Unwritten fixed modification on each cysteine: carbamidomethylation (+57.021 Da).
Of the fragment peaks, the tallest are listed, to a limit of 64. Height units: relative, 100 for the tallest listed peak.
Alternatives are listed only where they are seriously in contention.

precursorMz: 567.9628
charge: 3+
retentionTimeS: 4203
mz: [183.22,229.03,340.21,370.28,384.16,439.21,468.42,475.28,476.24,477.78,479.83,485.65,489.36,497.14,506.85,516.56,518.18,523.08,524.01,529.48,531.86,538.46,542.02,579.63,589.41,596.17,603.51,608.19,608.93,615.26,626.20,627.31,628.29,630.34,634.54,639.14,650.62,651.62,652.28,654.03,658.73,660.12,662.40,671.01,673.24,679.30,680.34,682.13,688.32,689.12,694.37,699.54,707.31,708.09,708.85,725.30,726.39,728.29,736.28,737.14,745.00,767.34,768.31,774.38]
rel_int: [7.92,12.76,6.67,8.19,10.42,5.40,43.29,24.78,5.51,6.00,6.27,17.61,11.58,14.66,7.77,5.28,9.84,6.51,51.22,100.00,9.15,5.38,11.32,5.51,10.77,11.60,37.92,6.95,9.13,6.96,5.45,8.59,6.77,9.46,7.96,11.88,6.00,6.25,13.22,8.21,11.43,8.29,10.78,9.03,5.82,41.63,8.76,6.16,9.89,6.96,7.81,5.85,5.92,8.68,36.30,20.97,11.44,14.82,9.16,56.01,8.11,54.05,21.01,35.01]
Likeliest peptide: DALRSSHPIEVPIMH
Match probability: 0.99
Other candidates: n/a
Calculated monoisotopic mass: 1700.8668 Da
Matched intensity: 35%
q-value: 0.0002
Protein match: Aminopeptidase 1 (ape1, Q9USX1)
Stretches of unproven order: D1-S6, P8-I9
Ions assigned: 767.34 (b7), 468.42 (y8++ or y12+++), 603.51 (b11++), 708.85 (b13++), 774.38 (b14++), 768.31 (b7 isotope), 725.30 (y6), 497.14 (y4), 652.28 (b12++), 596.17 (y5), 489.36 (b9++), 726.39 (y6 isotope), 384.16 (b7++), 630.34 (b6), 707.31 (y6-H2O), 439.21 (b4-NH3)

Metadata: The sample originates from Schizosaccharomyces pombe OY26. The sample: strain: oy26; material: whole cell lysate; extract: in-gel digest with AspN. Peptides were produced with Asp-N as the protease. The instrument was LTQ Orbitrap Elite, and the fragmentation method was CID. Low-resolution MS/MS; allow 0.5 m/z on fragment masses.